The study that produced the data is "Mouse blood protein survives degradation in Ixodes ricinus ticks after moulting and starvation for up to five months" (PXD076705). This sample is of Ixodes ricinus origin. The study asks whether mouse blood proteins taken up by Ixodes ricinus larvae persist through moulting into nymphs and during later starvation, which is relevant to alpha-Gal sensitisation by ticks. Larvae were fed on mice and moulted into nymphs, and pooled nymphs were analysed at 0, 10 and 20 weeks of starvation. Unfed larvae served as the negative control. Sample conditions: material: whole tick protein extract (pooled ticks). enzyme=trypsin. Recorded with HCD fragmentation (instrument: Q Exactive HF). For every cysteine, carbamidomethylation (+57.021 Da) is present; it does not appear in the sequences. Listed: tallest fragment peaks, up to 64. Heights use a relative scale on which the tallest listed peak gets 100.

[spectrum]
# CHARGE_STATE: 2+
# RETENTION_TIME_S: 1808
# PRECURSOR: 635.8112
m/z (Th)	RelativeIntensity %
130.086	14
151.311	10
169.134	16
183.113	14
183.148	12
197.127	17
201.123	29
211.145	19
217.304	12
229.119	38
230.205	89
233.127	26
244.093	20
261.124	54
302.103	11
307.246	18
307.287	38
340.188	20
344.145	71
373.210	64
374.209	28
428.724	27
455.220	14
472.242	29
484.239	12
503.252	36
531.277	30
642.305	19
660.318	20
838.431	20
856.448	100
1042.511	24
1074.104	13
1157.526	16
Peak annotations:
130.09,y1-NH3+
169.13,int. PV-CO
197.13,int. PV
201.12,a2+
229.12,b2+
344.15,b3+
373.21,y3+
428.72,y8++
484.24,int. PVEGT
531.28,y5+
642.31,y6-H2O+
660.32,y6+
838.43,y8-H2O+
856.45,y8+
1042.51,y10+
1157.53,y11+
Best match: LDDAPVEGTPEK
Reliability: confident
PTMs: none | Molecular formula: C54H87N13O22 | Calculated mass: 1269.6089 Da | Precursor mass error: -0.8 ppm | Explained intensity: 53% | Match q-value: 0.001 | Protein: Putative secreted protein (V5HM32) | Organism: Ixodes ricinus | Observed mass: 1269.608 Da